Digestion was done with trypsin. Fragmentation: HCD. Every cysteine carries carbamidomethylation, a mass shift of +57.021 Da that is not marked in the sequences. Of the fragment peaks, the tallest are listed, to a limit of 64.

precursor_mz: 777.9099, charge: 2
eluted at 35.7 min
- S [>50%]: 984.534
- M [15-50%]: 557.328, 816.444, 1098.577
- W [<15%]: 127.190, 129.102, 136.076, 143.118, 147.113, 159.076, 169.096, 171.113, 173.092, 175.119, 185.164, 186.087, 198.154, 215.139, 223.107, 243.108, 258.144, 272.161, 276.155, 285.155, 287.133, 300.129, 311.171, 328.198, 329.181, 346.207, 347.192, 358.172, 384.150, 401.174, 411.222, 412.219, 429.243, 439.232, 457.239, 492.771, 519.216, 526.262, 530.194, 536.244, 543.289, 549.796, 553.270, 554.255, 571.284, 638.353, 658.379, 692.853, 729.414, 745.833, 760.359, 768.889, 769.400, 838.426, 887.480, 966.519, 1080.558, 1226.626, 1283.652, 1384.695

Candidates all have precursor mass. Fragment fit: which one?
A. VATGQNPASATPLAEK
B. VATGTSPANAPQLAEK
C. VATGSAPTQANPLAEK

Answer: A

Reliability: secure, 99%
Peak labels:
y10	984.534
y5	557.328
y11	1098.577
y8	816.444
y7	729.414
y6	658.379
y9	887.480
b6	571.284
b6-NH3	554.255
internal TGQ	287.133
b2	171.113
internal TGQN	401.174
y3	347.192
y13	1283.652
b5	457.239
y2	276.155
y10-H2O	966.519
y10++	492.771
a2	143.118
b3	272.161
b6-H2O	553.270
internal PLAE	411.222
internal GQ	186.087
y1-H2O	129.102
y1	147.113
y2-H2O	258.144
internal TG	159.076
internal ATGQ	358.172
internal QN	243.108
y14	1384.695
y12	1226.626
b4-H2O	311.171
b5-H2O	439.232
y11-H2O	1080.558
internal AT	173.092
internal PA	169.096
y11++	549.796
a5	429.243
p-NH3++	769.400
internal GQN	300.129
b4	329.181
a6	543.289
y14++	692.853